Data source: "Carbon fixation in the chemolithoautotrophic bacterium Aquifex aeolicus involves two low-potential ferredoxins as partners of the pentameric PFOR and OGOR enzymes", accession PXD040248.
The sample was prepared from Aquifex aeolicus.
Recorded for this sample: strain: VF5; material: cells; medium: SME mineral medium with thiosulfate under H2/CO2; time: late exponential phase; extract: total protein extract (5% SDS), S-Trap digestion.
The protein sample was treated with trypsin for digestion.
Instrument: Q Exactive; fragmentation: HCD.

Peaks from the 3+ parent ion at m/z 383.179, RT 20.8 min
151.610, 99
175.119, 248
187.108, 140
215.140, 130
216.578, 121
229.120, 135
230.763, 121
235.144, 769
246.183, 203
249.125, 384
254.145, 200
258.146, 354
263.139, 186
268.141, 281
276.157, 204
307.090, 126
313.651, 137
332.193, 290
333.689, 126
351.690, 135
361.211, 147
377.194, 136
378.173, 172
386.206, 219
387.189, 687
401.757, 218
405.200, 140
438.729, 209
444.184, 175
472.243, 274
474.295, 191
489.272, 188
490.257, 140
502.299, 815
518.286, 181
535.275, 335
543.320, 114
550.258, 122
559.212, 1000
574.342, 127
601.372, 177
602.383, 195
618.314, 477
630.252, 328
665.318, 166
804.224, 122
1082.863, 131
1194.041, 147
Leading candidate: DRDGDALEEK (99%)
Modified residues: none; Elemental formula: C45H74N14O21; Calculated mass: 1146.5153 Da; Intensity explained: 26%; Cleavages seen: 5 of 9; Source protein: Propionate--CoA ligase (acs, O67872); Organism: Aquifex aeolicus; Specificity: one end was not made by the enzyme
Fragment ions: 559.212 b(5); 387.189 y(3)-H2O; 258.146 y(2)-H2O; 630.252 b(6); 276.157 y(2); 518.286 y(4); 444.184 b(4); 405.200 y(3)